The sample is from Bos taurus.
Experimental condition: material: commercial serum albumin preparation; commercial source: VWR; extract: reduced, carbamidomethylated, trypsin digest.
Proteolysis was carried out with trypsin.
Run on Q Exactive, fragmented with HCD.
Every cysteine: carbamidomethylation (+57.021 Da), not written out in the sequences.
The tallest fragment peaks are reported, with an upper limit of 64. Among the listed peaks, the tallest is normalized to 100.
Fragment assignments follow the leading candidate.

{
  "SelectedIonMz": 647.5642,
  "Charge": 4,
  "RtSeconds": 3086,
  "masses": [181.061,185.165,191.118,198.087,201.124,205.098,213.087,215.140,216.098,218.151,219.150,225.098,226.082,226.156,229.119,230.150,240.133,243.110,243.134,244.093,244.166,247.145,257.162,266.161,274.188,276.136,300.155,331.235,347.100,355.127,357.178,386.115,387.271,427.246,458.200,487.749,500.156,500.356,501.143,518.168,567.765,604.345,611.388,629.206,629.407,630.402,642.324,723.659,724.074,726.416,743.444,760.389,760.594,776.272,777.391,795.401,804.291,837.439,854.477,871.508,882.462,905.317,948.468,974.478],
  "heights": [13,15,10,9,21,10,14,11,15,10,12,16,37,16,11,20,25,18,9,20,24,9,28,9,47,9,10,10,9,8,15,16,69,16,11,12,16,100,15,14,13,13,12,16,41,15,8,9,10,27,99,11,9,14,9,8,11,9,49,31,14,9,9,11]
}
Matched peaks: y2 +VR (274.188), y3 +I (387.271), y4 +L (500.356), y5 +E (629.407), y6 +N (743.444), y7 +Q (871.508), b2 +QN (243.110), b4 +CD (518.168), y2-NH3 (257.162), y5-H2O (611.388), y6-NH3 (726.416), y7-NH3 (854.477), y7-H2O^2+ (427.246), y13-H2O^2+ (760.389), b2-H2O (225.098), b2-NH3 (226.082), b3-NH3 (386.115), b4-H2O (500.156), b4-NH3 (501.143), b5-NH3 (629.206), b6-NH3 (776.272), b7-NH3 (905.317), int(GF) (205.098), int(EL-CO) (215.140), int(DQ-CO) (216.098), int(EL) (243.134), int(DQ) (244.093), int(QF) (276.136), int(LGE) (300.155), int(NEL) (357.178)
Ranked matches: {"QNCDQFEKLGEYGFQNELIVR": "90%"}
Monoisotopic mass: 2586.2173 Da
Precursor error: +4.0 ppm
Explained intensity: 66%
Cleavages seen: 8 of 20
Protein: Albumin (ALB, B0JYQ0)
Protein positions: 413-433
Species: Bos taurus
Order not shown by the fragments: Q1-N2, C3-D4, Q5-F14, V20-R21